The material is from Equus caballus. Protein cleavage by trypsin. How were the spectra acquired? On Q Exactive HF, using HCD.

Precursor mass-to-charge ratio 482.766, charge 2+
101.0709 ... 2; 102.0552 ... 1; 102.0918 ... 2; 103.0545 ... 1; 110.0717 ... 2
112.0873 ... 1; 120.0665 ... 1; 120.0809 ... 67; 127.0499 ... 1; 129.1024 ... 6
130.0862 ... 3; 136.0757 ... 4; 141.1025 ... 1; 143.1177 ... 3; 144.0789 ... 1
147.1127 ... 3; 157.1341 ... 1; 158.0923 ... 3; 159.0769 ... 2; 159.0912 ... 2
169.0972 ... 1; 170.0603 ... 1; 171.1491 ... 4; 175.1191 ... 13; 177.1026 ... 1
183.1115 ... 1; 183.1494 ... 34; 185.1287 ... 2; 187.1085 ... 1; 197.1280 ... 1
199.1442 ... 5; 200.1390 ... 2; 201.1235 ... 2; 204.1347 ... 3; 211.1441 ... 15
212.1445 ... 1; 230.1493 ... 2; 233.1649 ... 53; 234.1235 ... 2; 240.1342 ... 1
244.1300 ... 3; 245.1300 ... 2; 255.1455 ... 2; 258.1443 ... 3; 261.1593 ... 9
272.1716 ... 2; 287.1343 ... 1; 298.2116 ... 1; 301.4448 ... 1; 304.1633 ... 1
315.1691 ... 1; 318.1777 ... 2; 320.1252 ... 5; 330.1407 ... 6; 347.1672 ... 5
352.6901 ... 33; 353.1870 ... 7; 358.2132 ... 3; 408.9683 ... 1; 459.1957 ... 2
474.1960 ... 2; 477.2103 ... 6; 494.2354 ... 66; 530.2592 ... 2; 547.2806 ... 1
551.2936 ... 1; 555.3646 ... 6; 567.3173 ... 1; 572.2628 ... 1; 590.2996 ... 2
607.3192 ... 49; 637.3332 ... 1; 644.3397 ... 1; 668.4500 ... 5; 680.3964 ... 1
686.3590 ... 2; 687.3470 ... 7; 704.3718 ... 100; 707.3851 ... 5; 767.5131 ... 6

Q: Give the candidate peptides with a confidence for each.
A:
#1 FLPLFD[Carbamidomethyl]R	strong, 90%

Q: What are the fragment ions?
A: 175.1191 y1 | 347.1672 y2 | 494.2354 y3 | 607.3192 y4 | 304.1633 y4++ | 704.3718 y5 | 352.6901 y5++ | 261.1593 b2 | 358.2132 b3 | 158.0923 y1-NH3 | 330.1407 y2-NH3 | 477.2103 y3-NH3 | 686.3590 y5-H2O | 687.3470 y5-NH3 | 233.1649 a2 | 183.1494 LP-CO internal | 211.1441 LP internal | 320.1252 FD[Carbamidomethyl] internal | 530.2592 PLFD[Carbamidomethyl] internal | 112.0873 imm. R-NH3 | 120.0809 imm. F

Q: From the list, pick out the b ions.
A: b2 and b3.

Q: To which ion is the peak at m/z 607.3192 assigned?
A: Ion: y4. m/z: 607.3192. Corresponds to the last 4 residues (LFDR), charge 1+.

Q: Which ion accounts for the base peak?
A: mz=704.3718; ion=y5; description=the last 5 residues (PLFDR), charge 1+